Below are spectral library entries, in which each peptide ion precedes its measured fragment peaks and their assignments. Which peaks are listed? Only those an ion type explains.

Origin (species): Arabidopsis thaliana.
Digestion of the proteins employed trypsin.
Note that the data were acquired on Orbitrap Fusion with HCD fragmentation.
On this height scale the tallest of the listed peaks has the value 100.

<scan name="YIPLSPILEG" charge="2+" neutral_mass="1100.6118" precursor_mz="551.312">
<peaks>
  <p mz="84.045" intensity="18" ann="imm E-H2O"/>
  <p mz="86.097" intensity="83" ann="imm L/I"/>
  <p mz="102.056" intensity="29" ann="imm E"/>
  <p mz="136.077" intensity="48" ann="imm Y"/>
  <p mz="183.151" intensity="18" ann="internal IP-CO"/>
  <p mz="187.074" intensity="100" ann="y2-H2O+"/>
  <p mz="205.084" intensity="18" ann="y2+"/>
  <p mz="211.147" intensity="30" ann="internal IP"/>
  <p mz="215.141" intensity="11" ann="internal LE-CO"/>
  <p mz="243.137" intensity="29" ann="internal LE"/>
  <p mz="249.163" intensity="74" ann="a2+"/>
  <p mz="277.160" intensity="26" ann="b2+"/>
  <p mz="280.170" intensity="14" ann="internal PLS-H2O"/>
  <p mz="298.181" intensity="45" ann="internal PLS"/>
  <p mz="318.169" intensity="12" ann="y3+"/>
  <p mz="324.235" intensity="22" ann="internal IPL"/>
  <p mz="374.214" intensity="8" ann="b3+"/>
  <p mz="395.232" intensity="6" ann="internal PLSP"/>
  <p mz="487.292" intensity="11" ann="b4+"/>
  <p mz="508.321" intensity="64" ann="internal PLSPI"/>
  <p mz="528.309" intensity="15" ann="y5+"/>
  <p mz="574.333" intensity="10" ann="b5+"/>
  <p mz="621.409" intensity="33" ann="internal PLSPIL"/>
  <p mz="671.379" intensity="7" ann="b6+"/>
  <p mz="784.465" intensity="14" ann="b7+"/>
  <p mz="825.490" intensity="7" ann="y8+"/>
</peaks>
</scan>
Assignment confidence: 99%

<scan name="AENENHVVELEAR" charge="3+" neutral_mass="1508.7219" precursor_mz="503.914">
<peaks>
  <p mz="102.055" intensity="42" ann="imm E"/>
  <p mz="110.071" intensity="30" ann="imm H"/>
  <p mz="173.092" intensity="97" ann="a2+"/>
  <p mz="175.119" intensity="37" ann="y1+"/>
  <p mz="201.087" intensity="53" ann="b2+"/>
  <p mz="216.098" intensity="22" ann="internal EN-CO"/>
  <p mz="244.091" intensity="13" ann="internal EN"/>
  <p mz="246.156" intensity="59" ann="y2+"/>
  <p mz="252.108" intensity="13" ann="internal NH"/>
  <p mz="375.200" intensity="23" ann="y3+"/>
  <p mz="471.254" intensity="13" ann="y4-NH3+"/>
  <p mz="488.287" intensity="21" ann="y4+"/>
  <p mz="495.196" intensity="19" ann="internal NENH"/>
  <p mz="533.793" intensity="13" ann="y9++"/>
  <p mz="617.327" intensity="50" ann="y5+"/>
  <p mz="646.814" intensity="22" ann="y11-NH3++"/>
  <p mz="655.328" intensity="49" ann="y11++"/>
  <p mz="711.341" intensity="24" ann="y12-NH3++"/>
  <p mz="716.393" intensity="100" ann="y6+"/>
  <p mz="815.462" intensity="50" ann="y7+"/>
  <p mz="952.521" intensity="23" ann="y8+"/>
</peaks>
</scan>
Assignment confidence: 99%

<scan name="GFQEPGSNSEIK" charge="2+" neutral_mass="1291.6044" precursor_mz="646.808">
<peaks>
  <p mz="101.071" intensity="40" ann="imm Q"/>
  <p mz="120.081" intensity="21" ann="imm F"/>
  <p mz="129.102" intensity="4" ann="y1-H2O+"/>
  <p mz="147.113" intensity="7" ann="y1+"/>
  <p mz="155.081" intensity="3" ann="internal PG"/>
  <p mz="177.102" intensity="60" ann="a2+"/>
  <p mz="205.097" intensity="28" ann="b2+"/>
  <p mz="230.114" intensity="10" ann="internal QE-CO"/>
  <p mz="240.098" intensity="13" ann="internal QE-H2O"/>
  <p mz="258.108" intensity="36" ann="internal QE"/>
  <p mz="260.197" intensity="7" ann="y2+"/>
  <p mz="276.134" intensity="5" ann="internal FQ"/>
  <p mz="305.161" intensity="4" ann="a3+"/>
  <p mz="333.156" intensity="27" ann="b3+"/>
  <p mz="356.157" intensity="6" ann="internal PGSN"/>
  <p mz="416.214" intensity="14" ann="y8++"/>
  <p mz="462.199" intensity="11" ann="b4+"/>
  <p mz="476.272" intensity="6" ann="y4+"/>
  <p mz="535.759" intensity="3" ann="y10-H2O++"/>
  <p mz="572.230" intensity="14" ann="internal PGSNSE"/>
  <p mz="590.313" intensity="3" ann="y5+"/>
  <p mz="638.302" intensity="3" ann="precursor-NH3++"/>
  <p mz="677.342" intensity="3" ann="y6+"/>
  <p mz="734.369" intensity="10" ann="y7+"/>
  <p mz="813.410" intensity="5" ann="y8-H2O+"/>
  <p mz="831.418" intensity="100" ann="y8+"/>
  <p mz="942.449" intensity="6" ann="y9-H2O+"/>
  <p mz="960.456" intensity="10" ann="y9+"/>
  <p mz="1071.499" intensity="5" ann="y10-NH3+"/>
</peaks>
</scan>
Assignment confidence: 99%